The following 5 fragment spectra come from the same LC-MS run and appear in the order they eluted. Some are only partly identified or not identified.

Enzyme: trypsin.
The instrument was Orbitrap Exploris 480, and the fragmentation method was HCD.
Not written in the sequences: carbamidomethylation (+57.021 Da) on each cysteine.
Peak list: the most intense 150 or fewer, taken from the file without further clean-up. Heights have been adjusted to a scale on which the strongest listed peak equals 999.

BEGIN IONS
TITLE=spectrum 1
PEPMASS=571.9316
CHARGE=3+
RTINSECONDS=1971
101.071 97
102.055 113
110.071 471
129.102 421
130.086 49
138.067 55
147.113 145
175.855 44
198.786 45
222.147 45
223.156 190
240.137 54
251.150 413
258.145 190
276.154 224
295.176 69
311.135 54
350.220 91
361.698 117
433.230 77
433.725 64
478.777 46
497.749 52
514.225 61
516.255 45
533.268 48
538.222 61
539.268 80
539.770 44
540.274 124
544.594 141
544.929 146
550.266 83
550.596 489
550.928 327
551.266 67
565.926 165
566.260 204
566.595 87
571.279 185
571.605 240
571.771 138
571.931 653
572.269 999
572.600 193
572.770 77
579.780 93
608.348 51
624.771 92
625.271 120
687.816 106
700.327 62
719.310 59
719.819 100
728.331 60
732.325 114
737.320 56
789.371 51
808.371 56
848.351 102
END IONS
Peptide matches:
- HLVKEDGSQ(-17.03)AQM(+15.99)DEK (0.45)
- HLVKEDGSQAQ(-17.03)M(+15.99)DEK (0.30)
Assignments (best match):
mz,ion
572.269,precursor+++ 13C
571.931,precursor+++
110.071,imm(H)
129.102,y1-H2O+
251.150,b2+
276.154,y2+
566.260,precursor-NH3+++
572.600,precursor+++ 13C2
223.156,a2+
258.145,y2-H2O+
565.926,precursor-H2O+++
147.113,y1+
361.698,b6++
732.325,y13++
102.055,imm(E)
848.351,y7+
719.819,b13++
101.071,imm(Q)
579.780,b11-H2O++
350.220,b3+
566.595,precursor-NH3+++ 13C
295.176,b5-H2O++
433.725,b8++
700.327,y13-CH4SO++
538.222,y4+
719.310,y6-H2O+
737.320,y6+
311.135,internal Q(-17.03)AQ
130.086,y1-NH3+

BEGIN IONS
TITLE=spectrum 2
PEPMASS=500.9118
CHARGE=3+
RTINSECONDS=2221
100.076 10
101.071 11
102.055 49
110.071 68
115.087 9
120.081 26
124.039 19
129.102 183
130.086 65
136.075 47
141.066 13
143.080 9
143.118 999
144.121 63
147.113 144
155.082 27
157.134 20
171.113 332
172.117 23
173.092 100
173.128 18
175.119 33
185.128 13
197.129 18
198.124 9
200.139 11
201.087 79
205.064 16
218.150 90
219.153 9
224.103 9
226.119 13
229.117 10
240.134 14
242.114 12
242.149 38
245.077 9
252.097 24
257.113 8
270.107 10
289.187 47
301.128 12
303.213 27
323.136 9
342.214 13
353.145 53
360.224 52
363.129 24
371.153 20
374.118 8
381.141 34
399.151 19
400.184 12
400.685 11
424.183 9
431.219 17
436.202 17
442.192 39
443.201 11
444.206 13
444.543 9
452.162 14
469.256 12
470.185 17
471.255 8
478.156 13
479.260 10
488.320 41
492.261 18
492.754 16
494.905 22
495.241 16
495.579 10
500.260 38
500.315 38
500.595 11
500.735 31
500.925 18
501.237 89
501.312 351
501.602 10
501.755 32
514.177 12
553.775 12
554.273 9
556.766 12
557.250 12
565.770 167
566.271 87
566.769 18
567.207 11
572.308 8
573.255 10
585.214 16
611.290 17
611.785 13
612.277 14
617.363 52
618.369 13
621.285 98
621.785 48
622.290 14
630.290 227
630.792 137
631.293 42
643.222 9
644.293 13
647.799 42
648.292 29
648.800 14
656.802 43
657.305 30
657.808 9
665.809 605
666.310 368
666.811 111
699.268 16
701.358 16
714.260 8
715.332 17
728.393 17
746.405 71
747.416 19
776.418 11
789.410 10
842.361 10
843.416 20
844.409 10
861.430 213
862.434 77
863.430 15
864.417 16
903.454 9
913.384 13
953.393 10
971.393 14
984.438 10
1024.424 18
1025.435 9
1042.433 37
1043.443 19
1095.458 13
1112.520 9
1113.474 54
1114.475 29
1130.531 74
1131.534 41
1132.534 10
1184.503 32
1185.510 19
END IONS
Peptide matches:
- GLAEDAT(-18.01)DEEKAAAK (0.50)
- GLAED(-18.01)ATDEEKAAAK (0.35)
Assignments (best match):
mz,ion
143.118,a2+
665.809,y13++
666.310,y13++ 13C
171.113,b2+
630.290,y12++
861.430,y8+
129.102,y1-H2O+
565.770,y11++
147.113,y1+
630.792,y12++ 13C
666.811,y13++ 13C2
173.092,internal AE-CO
621.285,y12-H2O++
218.150,y2+
566.271,y11++ 13C
201.087,internal AE
862.434,y8+ 13C
1130.531,y11+
746.405,y7+
130.086,y1-NH3+
144.121,a2+ 13C
360.224,y4+
617.363,y6+
102.055,imm(E)
621.785,y12-H2O++ 13C
289.187,y3+
656.802,y13-H2O++
631.293,y12++ 13C2
1131.534,y11+ 13C
488.320,y5+
242.149,b3+
657.305,y13-H2O++ 13C
155.082,internal AT(-18.01)
252.097,internal DAT(-18.01)-H2O
172.117,b2+ 13C
494.905,precursor-H2O+++
157.134,internal LA-CO
843.416,y8-H2O+
399.151,internal EDAT(-18.01)
566.769,y11++ 13C2
431.219,y8++
728.393,y7-H2O+
495.241,precursor-H2O+++ 13C
863.430,y8+ 13C2
622.290,y12-H2O++ 13C2
444.206,y13+++
618.369,y6+ 13C
342.214,y4-H2O+
185.128,internal LA
556.766,y11-H2O++
557.250,b6+
200.139,y2-H2O+
270.107,internal DAT(-18.01)
1132.534,y11+ 13C2
495.579,precursor-H2O+++ 13C2
219.153,y2+ 13C
245.077,internal ED
444.543,y13+++ 13C
1112.520,y11-H2O+
657.808,y13-H2O++ 13C2
115.087,internal AA-CO
143.080,internal AA
374.118,internal DEE

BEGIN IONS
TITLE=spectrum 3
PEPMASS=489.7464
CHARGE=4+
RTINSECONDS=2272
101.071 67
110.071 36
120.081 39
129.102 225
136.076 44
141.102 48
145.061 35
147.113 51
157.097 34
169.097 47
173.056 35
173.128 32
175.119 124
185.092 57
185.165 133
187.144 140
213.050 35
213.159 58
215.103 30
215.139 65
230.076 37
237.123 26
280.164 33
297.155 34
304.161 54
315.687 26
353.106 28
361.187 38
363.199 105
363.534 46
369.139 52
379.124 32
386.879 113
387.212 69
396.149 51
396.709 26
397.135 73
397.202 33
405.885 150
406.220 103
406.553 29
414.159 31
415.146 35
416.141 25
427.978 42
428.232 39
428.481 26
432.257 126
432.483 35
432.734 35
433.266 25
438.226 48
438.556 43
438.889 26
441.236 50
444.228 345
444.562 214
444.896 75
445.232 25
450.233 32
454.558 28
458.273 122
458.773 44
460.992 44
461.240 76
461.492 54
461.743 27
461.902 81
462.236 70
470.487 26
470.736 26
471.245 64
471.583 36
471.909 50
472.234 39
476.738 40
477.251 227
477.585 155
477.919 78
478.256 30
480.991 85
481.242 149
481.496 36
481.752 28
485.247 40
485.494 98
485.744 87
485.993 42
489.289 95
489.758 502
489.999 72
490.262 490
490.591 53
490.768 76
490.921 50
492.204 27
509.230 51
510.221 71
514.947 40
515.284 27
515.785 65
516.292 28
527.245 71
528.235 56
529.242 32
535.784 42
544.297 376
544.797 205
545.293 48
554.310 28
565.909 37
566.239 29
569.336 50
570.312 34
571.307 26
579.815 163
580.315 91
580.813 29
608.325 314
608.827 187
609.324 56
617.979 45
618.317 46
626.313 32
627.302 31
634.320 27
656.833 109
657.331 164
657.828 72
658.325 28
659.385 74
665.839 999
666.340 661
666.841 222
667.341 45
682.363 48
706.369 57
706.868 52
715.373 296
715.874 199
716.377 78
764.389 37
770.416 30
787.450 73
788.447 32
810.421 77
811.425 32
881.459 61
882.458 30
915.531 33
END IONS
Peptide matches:
- DNTTIVN(-17.03)GAGDKQNIKER (0.40)
Assignments:
mz,ion
544.297,y9++
608.325,y11++
544.797,y9++ 13C
608.827,y11++ 13C
657.331,y12++ 13C
579.815,y10++
405.885,y11+++
432.257,y3+
175.119,y1+
458.273,y7++
386.879,y10+++
656.833,y12++
363.199,y9+++
406.220,y11+++ 13C
485.494,precursor-NH3++++
580.315,y10++ 13C
485.744,precursor-NH3++++ 13C
461.240,y17++++ 13C
659.385,y5+
657.828,y12++ 13C2
527.245,b5-H2O+
387.212,y10+++ 13C
101.071,imm(Q)
515.785,y8++
471.245,y13+++
706.369,y13++
528.235,b5-NH3+
609.324,y11++ 13C2
461.492,y17++++ 13C2
304.161,y2+
706.868,y13++ 13C
438.226,y12+++
363.534,y9+++ 13C
460.992,y17++++
458.773,y7++ 13C
438.556,y12+++ 13C
485.993,precursor-NH3++++ 13C2
535.784,y9-NH3++
485.247,precursor-H2O++++
230.076,b2+
471.583,y13+++ 13C
432.734,y16++++ 13C
415.146,b4-NH3+
213.050,b2-NH3+
432.483,y16++++
915.531,y7+
626.313,b6-H2O+
529.242,b5-NH3+ 13C
627.302,b6-NH3+
414.159,b4-H2O+
770.416,y6-NH3+
580.813,y10++ 13C2
406.553,y11+++ 13C2
658.325,y12++ 13C3
461.743,y17++++ 13C3
571.307,y10-NH3++
438.889,y12+++ 13C2

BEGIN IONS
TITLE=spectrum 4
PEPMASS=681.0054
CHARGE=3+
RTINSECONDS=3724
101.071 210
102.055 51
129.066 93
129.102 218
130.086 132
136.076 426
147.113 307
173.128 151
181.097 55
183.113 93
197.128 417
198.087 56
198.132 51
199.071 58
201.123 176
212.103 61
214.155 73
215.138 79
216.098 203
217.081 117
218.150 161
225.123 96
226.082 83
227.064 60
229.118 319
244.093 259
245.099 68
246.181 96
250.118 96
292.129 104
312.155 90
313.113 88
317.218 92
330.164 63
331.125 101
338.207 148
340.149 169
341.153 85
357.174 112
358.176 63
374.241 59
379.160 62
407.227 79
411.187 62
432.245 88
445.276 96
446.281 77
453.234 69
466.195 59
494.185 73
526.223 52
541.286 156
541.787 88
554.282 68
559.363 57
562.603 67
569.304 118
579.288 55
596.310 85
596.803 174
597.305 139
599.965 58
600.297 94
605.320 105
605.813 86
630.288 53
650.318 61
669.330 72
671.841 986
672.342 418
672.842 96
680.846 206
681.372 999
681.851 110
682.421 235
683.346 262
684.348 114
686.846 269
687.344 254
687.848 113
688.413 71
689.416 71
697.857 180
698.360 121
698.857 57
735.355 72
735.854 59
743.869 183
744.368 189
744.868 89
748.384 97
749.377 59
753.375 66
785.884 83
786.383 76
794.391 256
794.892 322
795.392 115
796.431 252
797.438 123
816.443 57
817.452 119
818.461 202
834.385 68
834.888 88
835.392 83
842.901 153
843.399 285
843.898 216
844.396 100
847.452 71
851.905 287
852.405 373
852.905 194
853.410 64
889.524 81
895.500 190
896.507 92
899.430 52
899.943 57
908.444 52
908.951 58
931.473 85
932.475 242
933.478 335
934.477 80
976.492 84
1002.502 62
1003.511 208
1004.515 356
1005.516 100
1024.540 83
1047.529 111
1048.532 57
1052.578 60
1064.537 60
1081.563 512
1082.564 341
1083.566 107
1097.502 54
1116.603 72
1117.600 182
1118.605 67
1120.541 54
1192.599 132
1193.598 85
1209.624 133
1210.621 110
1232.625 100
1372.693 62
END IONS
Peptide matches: unknown

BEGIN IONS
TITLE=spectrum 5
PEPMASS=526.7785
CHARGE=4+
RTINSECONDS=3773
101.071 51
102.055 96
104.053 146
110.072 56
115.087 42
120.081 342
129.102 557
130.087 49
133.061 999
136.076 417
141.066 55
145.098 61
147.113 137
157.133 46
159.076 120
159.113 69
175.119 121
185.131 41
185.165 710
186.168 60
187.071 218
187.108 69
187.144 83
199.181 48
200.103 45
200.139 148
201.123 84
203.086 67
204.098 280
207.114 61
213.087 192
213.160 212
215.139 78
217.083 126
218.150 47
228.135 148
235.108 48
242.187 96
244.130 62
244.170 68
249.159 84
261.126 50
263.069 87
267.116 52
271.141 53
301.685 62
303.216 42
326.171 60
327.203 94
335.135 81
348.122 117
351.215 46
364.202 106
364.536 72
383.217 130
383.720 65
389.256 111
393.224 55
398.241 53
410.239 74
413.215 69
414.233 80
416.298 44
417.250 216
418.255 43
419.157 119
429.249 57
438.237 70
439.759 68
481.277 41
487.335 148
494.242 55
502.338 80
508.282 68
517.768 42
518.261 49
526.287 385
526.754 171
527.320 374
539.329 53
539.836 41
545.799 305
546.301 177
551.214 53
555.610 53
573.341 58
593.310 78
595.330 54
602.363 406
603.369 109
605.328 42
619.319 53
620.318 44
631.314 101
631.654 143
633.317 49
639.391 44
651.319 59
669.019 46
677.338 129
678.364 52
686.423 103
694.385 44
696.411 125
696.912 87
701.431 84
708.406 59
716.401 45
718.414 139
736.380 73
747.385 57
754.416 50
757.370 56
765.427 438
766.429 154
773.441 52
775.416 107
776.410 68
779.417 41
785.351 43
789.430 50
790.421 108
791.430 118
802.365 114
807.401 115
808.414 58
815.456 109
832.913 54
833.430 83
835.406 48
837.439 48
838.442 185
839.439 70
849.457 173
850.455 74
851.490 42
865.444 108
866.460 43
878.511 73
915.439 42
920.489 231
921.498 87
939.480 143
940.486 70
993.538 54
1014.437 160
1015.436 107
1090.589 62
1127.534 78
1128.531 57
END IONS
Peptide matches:
- VINLDKDSEPDIYN(+0.98)AIKR (0.99)
Elemental formula: C92H150N24O32
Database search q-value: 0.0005
Assignments:
mz,ion
185.165,a2+
765.427,y6+
136.076,imm(Y)
602.363,y5+
545.799,y9++
213.160,b2+
546.301,y9++ 13C
766.429,y6+ 13C
200.139,y3-NH3++
487.335,y4+
631.654,y16+++ 13C
383.217,y6++
175.119,y1+
603.369,y5+ 13C
364.202,y9+++
631.314,y16+++
102.055,imm(E)
327.203,b3+
593.310,y15+++
878.511,y7+
364.536,y9+++ 13C
244.170,y4++
439.759,y7++
383.720,y6++ 13C
1090.589,y9+
301.685,y5++
326.171,internal PDI
186.168,a2+ 13C
993.538,y8+
832.913,y14++
555.610,y14+++
669.019,y17+++
416.298,y3+
303.216,y2+